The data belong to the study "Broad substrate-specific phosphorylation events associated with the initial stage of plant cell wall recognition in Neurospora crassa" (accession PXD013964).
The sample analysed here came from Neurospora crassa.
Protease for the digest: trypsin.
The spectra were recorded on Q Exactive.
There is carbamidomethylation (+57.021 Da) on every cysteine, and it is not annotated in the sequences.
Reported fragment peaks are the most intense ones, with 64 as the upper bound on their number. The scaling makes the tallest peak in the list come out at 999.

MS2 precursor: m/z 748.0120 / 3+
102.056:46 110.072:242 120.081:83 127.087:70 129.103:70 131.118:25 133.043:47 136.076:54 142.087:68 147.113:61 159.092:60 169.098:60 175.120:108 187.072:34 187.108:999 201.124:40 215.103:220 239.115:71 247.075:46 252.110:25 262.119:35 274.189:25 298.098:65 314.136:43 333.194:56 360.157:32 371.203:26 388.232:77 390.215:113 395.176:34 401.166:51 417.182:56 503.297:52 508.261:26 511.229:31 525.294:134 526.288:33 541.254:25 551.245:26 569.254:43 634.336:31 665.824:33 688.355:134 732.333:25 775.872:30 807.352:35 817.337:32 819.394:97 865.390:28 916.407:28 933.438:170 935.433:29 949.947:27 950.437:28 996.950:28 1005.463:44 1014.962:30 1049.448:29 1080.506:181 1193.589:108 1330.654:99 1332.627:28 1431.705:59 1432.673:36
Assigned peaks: 102.056 is Imm-E, 110.072 is Imm-H, 120.081 is Imm-F, 133.043 is Imm-C(cam), 136.076 is Imm-Y, 175.120 is y1, 187.072 is EG internal, 187.108 is a2, 215.103 is b2, 239.115 is HT internal, 252.110 is HN internal, 262.119 is FN internal, 274.189 is y2, 298.098 is CH internal, 371.203 is y3-NH3, 388.232 is y3, 401.166 is b4, 508.261 is y4-NH3, 525.294 is y4, 665.824 is y10(2+), 688.355 is y5, 775.872 is y12-H2O(2+), 819.394 is y6, 916.407 is y7-NH3, 933.438 is y7, 949.947 is y15(2+), 1005.463 is y16-H2O(2+), 1049.448 is b9, 1080.506 is y8, 1193.589 is y9, 1330.654 is y10, 1431.705 is y11
ID: DVEGLCHTHLFNMYHNVR (firm)
Modifications: only the fixed ones
Molecular formula: C97H144N30O28S2
Calculated mass: 2241.0208 Da
Share of listed intensity explained: 71%
Cleavages seen: 14 of 17
Protein: Methylenetetrahydrofolate dehydrogenase [NAD(+)] (NCU00963, V5IRP0)
Location: 124-141
Taxon: Neurospora crassa
Residues the ladder does not order: D1-V2, L5-H7